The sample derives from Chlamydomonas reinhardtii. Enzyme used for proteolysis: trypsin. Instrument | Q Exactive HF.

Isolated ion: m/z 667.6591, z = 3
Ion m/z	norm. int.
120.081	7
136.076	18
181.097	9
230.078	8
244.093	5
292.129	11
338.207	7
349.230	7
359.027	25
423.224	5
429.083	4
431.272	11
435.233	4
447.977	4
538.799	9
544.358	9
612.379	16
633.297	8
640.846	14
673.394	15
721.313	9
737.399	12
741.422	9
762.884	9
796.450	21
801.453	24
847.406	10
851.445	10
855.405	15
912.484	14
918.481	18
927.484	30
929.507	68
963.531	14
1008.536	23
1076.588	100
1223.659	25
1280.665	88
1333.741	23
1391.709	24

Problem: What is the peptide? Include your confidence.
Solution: YQWDQGFFQQEIQKR 0.99

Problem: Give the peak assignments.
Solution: 1076.588 = y8, 1280.665 = y10, 929.507 = y7, 1223.659 = y9, 1391.709 = y11-NH3, 801.453 = y6, 136.076 = immonium Y, 673.394 = y5, 912.484 = y7-NH3, 640.846 = y10++, 292.129 = b2, 431.272 = y3, 544.358 = y4, 538.799 = y8++, 120.081 = immonium F, 244.093 = DQ internal

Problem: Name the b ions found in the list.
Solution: b2.

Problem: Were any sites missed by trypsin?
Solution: Yes, 1; the enzyme did not cut after K14.

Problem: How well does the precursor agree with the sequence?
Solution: The calculated m/z is 667.6586, so the error is +0.7 ppm.